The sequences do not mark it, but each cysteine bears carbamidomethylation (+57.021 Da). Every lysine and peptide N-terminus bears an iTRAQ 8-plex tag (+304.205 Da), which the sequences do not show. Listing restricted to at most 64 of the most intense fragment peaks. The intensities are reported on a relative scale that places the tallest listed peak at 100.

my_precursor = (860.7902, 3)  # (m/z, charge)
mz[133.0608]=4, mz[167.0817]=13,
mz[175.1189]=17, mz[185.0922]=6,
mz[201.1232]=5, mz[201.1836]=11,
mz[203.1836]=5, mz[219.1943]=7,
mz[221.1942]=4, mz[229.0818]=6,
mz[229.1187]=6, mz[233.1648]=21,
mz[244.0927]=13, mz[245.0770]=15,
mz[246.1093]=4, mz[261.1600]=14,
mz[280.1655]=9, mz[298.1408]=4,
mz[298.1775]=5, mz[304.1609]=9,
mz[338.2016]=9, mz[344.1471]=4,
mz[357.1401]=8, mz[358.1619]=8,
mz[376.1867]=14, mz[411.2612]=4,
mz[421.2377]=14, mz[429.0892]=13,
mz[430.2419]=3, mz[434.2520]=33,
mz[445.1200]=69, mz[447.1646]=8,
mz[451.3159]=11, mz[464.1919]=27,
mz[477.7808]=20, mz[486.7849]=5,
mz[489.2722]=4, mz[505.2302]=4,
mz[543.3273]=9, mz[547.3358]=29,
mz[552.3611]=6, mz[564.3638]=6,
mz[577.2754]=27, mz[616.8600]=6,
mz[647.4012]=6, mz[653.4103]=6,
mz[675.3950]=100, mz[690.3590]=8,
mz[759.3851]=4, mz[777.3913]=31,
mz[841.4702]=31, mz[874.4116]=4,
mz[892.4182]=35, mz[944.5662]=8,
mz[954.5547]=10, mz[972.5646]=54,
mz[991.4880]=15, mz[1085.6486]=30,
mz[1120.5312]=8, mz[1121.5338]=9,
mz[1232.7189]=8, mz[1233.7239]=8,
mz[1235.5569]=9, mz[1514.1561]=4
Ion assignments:
175.1189 → y1 +R
304.1609 → y2 +E
464.1919 → y3 +C
577.2754 → y4 +L
690.3590 → y5 +L
777.3913 → y6 +S
892.4182 → y7 +D
991.4880 → y8 +V
1120.5312 → y9 +E
1235.5569 → y10 +D
434.2520 → b1 +E
547.3358 → b2 +L
675.3950 → b3 +Q
972.5646 → b6 +PSI
1085.6486 → b7 +I
1232.7189 → b8 +F
447.1646 → y3-NH3
759.3851 → y6-H2O
874.4116 → y7-H2O
841.4702 → b5-H2O
954.5547 → b6-H2O
647.4012 → a3
944.5662 → a6
167.0817 → int. PS-H2O
185.0922 → int. PS
201.1232 → int. SI
229.1187 → int. ID
233.1648 → int. IF-CO
245.0770 → int. DE
261.1600 → int. IF
280.1655 → int. PSI-H2O
298.1775 → int. PSI
344.1471 → int. DEV
358.1619 → int. IDE
376.1867 → int. FID
411.2612 → int. PSII
489.2722 → int. IFID
505.2302 → int. FIDE
1121.5338 → y9 isotope
1233.7239 → b8 isotope
ID: ELQPSIIFIDEVDSLLCER
How sure: almost certain
Molecular formula: C107[13C]7H186N27[15N]O37S
Calculated monoisotopic mass: 2579.3460 Da
Precursor error: +1.1 ppm
Explained intensity: 73%
Cleavages seen: 16 of 18
Observed mass: 2579.349 Da

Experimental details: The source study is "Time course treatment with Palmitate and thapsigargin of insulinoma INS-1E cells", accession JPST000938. The material is from Rattus rattus. The sample: material: INS-1E insulinoma cells; strain: INS-1E. The digesting enzyme was trypsin. Peptides were fragmented with HCD and the spectra were recorded on LTQ Orbitrap Velos.